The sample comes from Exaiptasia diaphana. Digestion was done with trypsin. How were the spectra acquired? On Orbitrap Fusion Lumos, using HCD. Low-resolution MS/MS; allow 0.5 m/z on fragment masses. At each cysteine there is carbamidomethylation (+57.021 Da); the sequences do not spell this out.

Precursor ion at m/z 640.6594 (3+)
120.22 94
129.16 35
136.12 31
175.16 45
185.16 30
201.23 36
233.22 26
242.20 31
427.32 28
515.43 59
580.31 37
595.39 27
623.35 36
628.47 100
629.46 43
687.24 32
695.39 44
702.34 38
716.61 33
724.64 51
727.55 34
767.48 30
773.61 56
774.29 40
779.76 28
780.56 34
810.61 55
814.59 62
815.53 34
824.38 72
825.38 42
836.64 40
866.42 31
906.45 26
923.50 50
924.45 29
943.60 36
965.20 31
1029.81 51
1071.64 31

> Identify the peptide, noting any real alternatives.
QGAAVCDFGAESVLNLIR
Conf.: 99%
Runners-up: n/a

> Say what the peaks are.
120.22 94 imm F
129.16 35 ?
136.12 31 ?
175.16 45 y1
185.16 30 ?
201.23 36 y3(2+)
233.22 26 ?
242.20 31 ?
427.32 28 b5
515.43 59 y4
580.31 37 ?
595.39 27 ?
623.35 36 ?
628.47 100 y5
629.46 43 y5+i
687.24 32 ?
695.39 44 ?
702.34 38 b7
716.61 33 ?
724.64 51 ?
727.55 34 y6
767.48 30 ?
773.61 56 ?
774.29 40 ?
779.76 28 ?
780.56 34 ?
810.61 55 ?
814.59 62 y7
815.53 34 y7+i
824.38 72 ?
825.38 42 ?
836.64 40 ?
866.42 31 ?
906.45 26 b9
923.50 50 ?
924.45 29 ?
943.60 36 y8
965.20 31 ?
1029.81 51 ?
1071.64 31 y10

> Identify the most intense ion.
m/z 628.47 is due to y5, that is, the last 5 residues (LNLIR), charge 1+.

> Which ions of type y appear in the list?
y1, y3, y4, y5, y6, y7, y8 and y10.

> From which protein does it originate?
Creatinase N-terminal domain-containing protein (A0A913XC17), residues 196 to 213.